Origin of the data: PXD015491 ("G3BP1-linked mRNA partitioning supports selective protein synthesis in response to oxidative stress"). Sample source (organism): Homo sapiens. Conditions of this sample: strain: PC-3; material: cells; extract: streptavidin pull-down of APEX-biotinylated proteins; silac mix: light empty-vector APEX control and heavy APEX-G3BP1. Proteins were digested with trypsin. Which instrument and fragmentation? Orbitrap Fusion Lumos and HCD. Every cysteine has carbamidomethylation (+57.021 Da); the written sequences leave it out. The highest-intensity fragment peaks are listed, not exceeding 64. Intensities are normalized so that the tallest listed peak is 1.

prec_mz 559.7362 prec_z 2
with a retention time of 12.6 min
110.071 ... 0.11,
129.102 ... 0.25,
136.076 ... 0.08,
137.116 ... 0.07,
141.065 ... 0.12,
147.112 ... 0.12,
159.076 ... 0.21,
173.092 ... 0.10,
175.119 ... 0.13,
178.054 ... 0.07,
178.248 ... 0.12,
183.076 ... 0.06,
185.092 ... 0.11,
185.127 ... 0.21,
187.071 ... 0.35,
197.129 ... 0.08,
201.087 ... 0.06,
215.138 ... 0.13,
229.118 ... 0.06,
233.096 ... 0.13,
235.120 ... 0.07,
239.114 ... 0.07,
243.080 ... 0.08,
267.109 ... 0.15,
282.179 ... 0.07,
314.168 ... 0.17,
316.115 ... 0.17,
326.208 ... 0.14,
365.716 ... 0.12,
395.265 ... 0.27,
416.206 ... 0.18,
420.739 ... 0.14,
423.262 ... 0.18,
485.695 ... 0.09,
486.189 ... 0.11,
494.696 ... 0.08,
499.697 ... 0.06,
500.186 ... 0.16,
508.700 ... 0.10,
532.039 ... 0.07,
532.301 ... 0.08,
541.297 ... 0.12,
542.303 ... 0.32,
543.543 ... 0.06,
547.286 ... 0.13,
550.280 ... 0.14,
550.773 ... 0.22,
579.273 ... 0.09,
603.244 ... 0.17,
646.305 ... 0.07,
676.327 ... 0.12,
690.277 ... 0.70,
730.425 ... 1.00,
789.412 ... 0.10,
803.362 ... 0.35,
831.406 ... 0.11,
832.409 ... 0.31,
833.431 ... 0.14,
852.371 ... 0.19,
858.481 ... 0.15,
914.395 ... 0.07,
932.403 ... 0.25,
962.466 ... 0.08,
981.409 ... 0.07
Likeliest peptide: GEELSCEER(+10)
Posterior probability: 0.99
Modified residues: a heavy SILAC label on R9; Calculated monoisotopic mass: 1117.4585 Da; Cleavages seen: 6 of 8; From protein: 14-3-3 protein sigma (SFN, P31947); Location: 33-41; Species: Homo sapiens; Residues the ladder does not order: G1-E2, C6-E7
Annotated peaks:
159.076	a2
185.127	y1
187.071	b2
314.168	y2
316.115	b3
603.244	y4
690.277	y5
803.362	y6
914.395	y7-H2O
932.403	y7